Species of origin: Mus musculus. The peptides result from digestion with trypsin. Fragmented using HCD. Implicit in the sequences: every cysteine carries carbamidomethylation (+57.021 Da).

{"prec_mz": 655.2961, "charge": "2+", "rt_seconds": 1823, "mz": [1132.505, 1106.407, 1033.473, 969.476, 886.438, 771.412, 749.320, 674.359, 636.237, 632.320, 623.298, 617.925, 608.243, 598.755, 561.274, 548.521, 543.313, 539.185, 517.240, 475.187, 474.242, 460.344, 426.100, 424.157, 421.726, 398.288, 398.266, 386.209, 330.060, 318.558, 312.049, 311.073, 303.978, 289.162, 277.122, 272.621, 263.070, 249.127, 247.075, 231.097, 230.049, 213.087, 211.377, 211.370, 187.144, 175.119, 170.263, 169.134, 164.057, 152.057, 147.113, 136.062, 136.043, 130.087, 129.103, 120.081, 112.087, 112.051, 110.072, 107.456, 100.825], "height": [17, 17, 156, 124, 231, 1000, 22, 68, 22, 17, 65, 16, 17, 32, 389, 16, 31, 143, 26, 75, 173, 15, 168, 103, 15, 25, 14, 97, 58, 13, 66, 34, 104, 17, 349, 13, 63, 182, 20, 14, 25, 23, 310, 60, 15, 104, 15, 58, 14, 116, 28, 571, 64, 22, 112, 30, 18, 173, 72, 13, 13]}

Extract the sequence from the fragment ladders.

Precursor record: m/z 655.2961 | charge 2+ | neutral mass 1308.578 Da.

Reading from the C-terminal end, the y series starts at water plus a proton (19.018):
y1 175.119: +156.101 = R
y2 289.162: +114.043 = N
y4 474.242: +185.080 = a gap that could be A + N, or G + Q
y5 561.274: +87.032 = S
y6 674.359: +113.085 = L/I
y7 771.412: +97.053 = P
y8 886.438: +115.026 = D
y9 1033.473: +147.035 = M(+15.99)
Taking the last y ion from MH+ leaves 276.11 = a gap that could be E + F

b ladder (N-terminus first), start = proton (1.007):
b2 277.122: +276.115 = a gap that could be E + F
b3 424.157: +147.035 = M(+15.99)
b4 539.185: +115.028 = D
b5 636.237: +97.052 = P
b6 749.320: +113.083 = L/I

The steps fix [276.115 Da]M(ox)DPLS[185.080 Da]NR, where a mass stands for residues that they leave open. I and L are not distinguished.

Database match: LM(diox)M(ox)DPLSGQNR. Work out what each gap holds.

276.115 Da is LM(diox), whose residues add up to 276.114.
185.080 Da is GQ, whose residues add up to 185.080.
Total: 1308.580 Da calculated, 1308.578 Da from the precursor.

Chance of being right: 90%
Identified fragments:
- 175.119: y1
- 289.162: y2
- 474.242: y4
- 561.274: y5
- 674.359: y6
- 771.412: y7
- 386.209: y7²⁺
- 886.438: y8
- 1033.473: y9
- 517.240: y9²⁺
- 598.755: y10²⁺
- 277.122: b2
- 424.157: b3
- 539.185: b4
- 636.237: b5
- 749.320: b6
- 969.476: y9-CH4SO
- 1132.505: y10-CH4SO
- 475.187: b4-CH4SO
- 249.127: a2
- 608.243: a5
- 623.298: precursor-CH4SO²⁺
- 213.087: DP internal
- 263.070: M(ox)D internal
- 311.073: M(diox)M(ox) internal
- 426.100: M(diox)M(ox)D internal
- 112.087: R-NH3 immonium